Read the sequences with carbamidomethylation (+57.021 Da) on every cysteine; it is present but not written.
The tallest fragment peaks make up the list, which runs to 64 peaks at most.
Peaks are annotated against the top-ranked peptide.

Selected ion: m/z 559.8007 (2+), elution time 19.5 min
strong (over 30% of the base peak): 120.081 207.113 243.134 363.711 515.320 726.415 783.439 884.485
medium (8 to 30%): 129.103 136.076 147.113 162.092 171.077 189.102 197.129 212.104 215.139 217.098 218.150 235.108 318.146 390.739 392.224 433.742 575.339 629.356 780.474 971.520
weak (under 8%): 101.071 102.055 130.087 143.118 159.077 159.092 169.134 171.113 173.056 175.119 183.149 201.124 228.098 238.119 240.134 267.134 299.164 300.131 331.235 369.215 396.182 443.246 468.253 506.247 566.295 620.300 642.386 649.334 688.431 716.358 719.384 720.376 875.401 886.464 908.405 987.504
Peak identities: 120.08 is imm. F, 129.10 is y(1)-H2O, 130.09 is y(1)-NH3, 147.11 is y(1), 159.08 is internal TG, 201.12 is y(2)-NH3, 207.11 is a(2), 212.10 is internal PN, 217.10 is b(2)-H2O, 218.15 is y(2), 235.11 is b(2), 318.15 is b(3)-H2O, 331.24 is y(3), 363.71 is y(7)++, 369.22 is internal PSIA, 392.22 is y(8)++, 433.74 is y(9)-H2O++, 515.32 is y(5), 726.42 is y(7), 783.44 is y(8), 884.49 is y(9), 971.52 is y(10)
Sequence: FSTGPNPSIAK (0.90)
PTMs: none
Formula: C50H79N13O16
Bond coverage: 8 of 10
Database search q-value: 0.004
Termini: one end was not made by the enzyme
Stretches of unproven order: P5-N6, P7-S8

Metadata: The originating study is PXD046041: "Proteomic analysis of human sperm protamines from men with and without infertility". Species sampled: Homo sapiens. The sample: material: sperm; extract: acid-extracted protamines, gel bands of protamine 1 and 2. The proteins were cleaved with trypsin. Instrument used: Orbitrap Fusion Lumos.